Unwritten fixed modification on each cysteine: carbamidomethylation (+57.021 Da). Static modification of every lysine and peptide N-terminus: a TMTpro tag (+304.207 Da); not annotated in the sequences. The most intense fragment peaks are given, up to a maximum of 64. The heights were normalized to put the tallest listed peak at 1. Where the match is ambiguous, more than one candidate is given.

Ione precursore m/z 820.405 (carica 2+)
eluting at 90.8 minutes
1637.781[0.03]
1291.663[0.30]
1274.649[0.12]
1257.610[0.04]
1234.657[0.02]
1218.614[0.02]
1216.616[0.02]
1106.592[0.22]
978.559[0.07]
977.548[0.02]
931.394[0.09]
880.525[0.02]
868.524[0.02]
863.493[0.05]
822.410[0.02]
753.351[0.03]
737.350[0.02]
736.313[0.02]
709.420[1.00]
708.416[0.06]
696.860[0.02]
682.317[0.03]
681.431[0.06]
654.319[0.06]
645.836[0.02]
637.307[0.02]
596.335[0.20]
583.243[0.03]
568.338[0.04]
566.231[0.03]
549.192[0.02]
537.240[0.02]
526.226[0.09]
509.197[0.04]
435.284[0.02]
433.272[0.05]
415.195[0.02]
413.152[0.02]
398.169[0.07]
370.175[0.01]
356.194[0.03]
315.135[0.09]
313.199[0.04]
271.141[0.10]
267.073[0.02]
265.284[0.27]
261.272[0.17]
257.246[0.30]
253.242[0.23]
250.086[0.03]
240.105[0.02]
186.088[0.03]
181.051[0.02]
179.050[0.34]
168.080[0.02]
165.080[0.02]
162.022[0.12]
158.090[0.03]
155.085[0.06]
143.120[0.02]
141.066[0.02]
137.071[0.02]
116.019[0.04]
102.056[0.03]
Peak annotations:
mz,ion
179.050,y1
250.086,y2
931.394,y9
433.272,b1
596.335,b2
709.420,b3
863.493,b5
977.548,b6
1106.592,b7
1234.657,b8
1291.663,b9
1216.616,b8-H2O
1274.649,b9-NH3
568.338,a2
681.431,a3
186.088,QG internal
356.194,QGVA internal
398.169,PGNE internal
526.226,PGNEQ internal
102.056,Imm-E
Assignment: QYLPGNEQGVAC
Confidence: 99%
PTMs: only the fixed ones | Calculated monoisotopic mass: 1638.7996 Da | Cleavages seen: 10 of 11 | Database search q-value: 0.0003 | Protein: Probable cytosolic iron-sulfur protein assembly protein CIAO1 (Ciao1, A0A3L7HFF9) | Protein positions: 223-234 | Observed mass: 1638.795 Da | Cleavage: one end was not made by the enzyme | Residues the ladder does not order: P4-G5

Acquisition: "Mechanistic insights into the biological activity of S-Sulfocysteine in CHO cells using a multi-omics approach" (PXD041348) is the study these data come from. The sample comes from Cricetulus griseus. Experimental condition: run type: fraction series; strain: CHO-K1 GS; material: cells; extract: tryptic peptides, high pH reversed-phase fraction; fraction: fraction 2. Protease for the digest: trypsin. Acquisition was done on timsTOF Pro.